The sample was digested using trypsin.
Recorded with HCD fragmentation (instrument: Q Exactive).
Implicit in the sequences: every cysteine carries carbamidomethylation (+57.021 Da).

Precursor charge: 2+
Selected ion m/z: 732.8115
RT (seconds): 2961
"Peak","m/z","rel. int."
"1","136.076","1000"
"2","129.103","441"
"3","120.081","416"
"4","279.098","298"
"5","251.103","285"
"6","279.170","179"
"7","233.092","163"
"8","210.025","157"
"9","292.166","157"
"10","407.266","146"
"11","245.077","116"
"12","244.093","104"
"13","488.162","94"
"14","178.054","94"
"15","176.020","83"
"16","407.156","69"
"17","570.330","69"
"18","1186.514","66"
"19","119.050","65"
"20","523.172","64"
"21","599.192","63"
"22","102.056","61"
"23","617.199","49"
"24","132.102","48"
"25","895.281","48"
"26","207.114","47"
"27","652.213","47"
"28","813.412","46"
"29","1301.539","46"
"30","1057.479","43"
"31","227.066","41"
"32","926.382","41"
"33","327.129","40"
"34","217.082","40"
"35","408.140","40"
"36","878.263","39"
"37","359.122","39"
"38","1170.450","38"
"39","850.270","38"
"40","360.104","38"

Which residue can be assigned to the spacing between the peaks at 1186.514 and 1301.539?
Difference 115.025, in line with aspartate (D) (residue mass 115.027).

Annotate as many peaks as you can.
132.102 y1, 279.170 y2, 407.266 y3, 570.330 y4, 813.412 y6, 1057.479 y8, 1186.514 y9, 1301.539 y10, 279.098 b2, 408.140 b3, 523.172 b4, 652.213 b5, 895.281 b7, 878.263 b7-NH3, 251.103 a2, 217.082 internal DE-CO, 227.066 internal DE-H2O, 244.093 internal EN, 245.077 internal DE, 292.166 internal YK, 359.122 internal DEN, 360.104 internal DED, 407.156 internal NEY, 488.162 internal EDEN, 102.056 immonium E, 120.081 immonium F, 136.076 immonium Y

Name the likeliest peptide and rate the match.
YDEDENEYKFL
Confidence: 0.99

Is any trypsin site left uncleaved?
1 missed: after K9.

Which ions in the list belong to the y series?
y1, y2, y3, y4, y6, y8, y9 and y10.

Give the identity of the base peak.
The signal at m/z 136.076 corresponds to immonium Y, namely the immonium ion of tyrosine.

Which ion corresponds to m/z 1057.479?
The ion observed at m/z 1057.479 is y8. It represents the last 8 residues (DENEYKFL), charge 1+.